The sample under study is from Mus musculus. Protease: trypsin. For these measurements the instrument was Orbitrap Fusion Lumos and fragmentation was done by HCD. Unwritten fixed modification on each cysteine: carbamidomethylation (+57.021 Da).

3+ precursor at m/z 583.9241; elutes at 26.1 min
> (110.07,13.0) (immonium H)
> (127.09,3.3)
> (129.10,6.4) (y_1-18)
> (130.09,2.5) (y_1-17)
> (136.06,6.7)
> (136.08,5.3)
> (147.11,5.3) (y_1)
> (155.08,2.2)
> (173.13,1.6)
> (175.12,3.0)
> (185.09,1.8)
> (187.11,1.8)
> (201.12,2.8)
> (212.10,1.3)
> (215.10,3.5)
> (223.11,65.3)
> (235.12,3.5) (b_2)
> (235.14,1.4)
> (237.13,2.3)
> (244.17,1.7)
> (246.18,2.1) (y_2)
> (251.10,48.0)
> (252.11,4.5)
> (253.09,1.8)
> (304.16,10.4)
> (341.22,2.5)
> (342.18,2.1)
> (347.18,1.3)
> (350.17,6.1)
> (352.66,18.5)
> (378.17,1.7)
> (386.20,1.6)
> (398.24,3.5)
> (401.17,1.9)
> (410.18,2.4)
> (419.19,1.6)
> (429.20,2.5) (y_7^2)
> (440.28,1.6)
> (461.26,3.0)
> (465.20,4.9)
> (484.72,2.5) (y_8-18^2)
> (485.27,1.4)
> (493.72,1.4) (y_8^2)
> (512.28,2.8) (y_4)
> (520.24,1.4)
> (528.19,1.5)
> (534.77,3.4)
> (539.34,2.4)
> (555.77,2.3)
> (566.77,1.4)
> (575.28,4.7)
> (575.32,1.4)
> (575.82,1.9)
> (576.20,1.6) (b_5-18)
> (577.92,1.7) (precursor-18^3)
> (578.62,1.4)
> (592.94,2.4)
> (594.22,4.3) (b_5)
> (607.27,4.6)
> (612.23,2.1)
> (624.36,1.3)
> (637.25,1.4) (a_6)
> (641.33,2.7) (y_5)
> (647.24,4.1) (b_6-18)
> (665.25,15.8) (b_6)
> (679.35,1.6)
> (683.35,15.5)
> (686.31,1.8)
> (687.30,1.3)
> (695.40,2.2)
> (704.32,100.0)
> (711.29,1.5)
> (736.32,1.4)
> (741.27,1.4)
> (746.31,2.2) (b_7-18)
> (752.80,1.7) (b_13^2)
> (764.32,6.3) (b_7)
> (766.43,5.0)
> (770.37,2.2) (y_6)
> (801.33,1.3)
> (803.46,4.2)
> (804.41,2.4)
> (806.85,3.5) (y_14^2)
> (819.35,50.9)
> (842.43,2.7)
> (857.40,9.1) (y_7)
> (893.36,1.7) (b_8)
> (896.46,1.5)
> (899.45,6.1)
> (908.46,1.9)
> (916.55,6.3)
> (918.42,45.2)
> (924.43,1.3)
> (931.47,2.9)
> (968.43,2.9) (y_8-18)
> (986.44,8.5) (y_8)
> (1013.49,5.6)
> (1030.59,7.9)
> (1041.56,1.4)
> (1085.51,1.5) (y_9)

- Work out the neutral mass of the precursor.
  The m/z less the proton mass (1.00728), all multiplied by 3, is 1748.750 Da.

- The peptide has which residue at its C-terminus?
  Lysine, written K.

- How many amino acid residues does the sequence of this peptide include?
  15 amino acid residues.

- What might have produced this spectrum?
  {"HPDEDAVESEEHEVK": 0.99}
Probable co-eluting peptide: SYVDPSTDER/2 at m/z 584.76, with y_1 175.12, b_2 251.10, y_2 304.16, b_3 350.17, y_3 419.19, b_4 465.20, y_4 520.24, y_5 607.27, y_6 704.32, y_7 819.35, y_8 918.42